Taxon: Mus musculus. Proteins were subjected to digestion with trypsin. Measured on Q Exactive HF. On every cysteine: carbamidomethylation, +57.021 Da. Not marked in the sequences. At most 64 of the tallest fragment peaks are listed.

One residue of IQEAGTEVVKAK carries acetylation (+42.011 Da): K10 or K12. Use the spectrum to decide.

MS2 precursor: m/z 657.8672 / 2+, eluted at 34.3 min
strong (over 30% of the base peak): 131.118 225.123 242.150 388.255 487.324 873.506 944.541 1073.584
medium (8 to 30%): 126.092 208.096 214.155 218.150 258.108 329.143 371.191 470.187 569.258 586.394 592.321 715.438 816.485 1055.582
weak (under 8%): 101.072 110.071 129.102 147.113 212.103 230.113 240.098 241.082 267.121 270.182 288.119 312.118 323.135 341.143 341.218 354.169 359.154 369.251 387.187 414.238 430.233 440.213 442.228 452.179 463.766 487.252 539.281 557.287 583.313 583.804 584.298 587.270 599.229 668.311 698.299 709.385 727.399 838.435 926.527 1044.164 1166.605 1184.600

y1 at 147.113 and y2 at 218.150 can be matched with the modification on K10, but not with it on K12. The peptide is IQEAGTEVVK(+42.01)AK; the site is K10.

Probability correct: 0.99
Labelled peaks: imm Q 101.072; imm K(ac)-NH3 126.092; y1-H2O 129.102; y1 147.113; int(AGT-H2O) 212.103; a2 214.155; y2 218.150; b2-NH3 225.123; int(AGT) 230.113; int(QE-H2O) 240.098; b2 242.150; int(QE) 258.108; int(VK(+42.01)) 270.182; int(GTE) 288.119; int(QEA) 329.143; int(VK(+42.01)A) 341.218; b3-NH3 354.169; int(EAGT) 359.154; int(VVK(+42.01)) 369.251; b3 371.191; int(GTEV) 387.187; y3 388.255; a4 414.238; b4 442.228; y9-H2O++ 463.766; y4 487.324; y5 586.394; y11-H2O++ 592.321; y6 715.438; y7 816.485; y8 873.506; y9-H2O 926.527; y9 944.541; y10-H2O 1055.582; y10 1073.584; y11-NH3 1184.600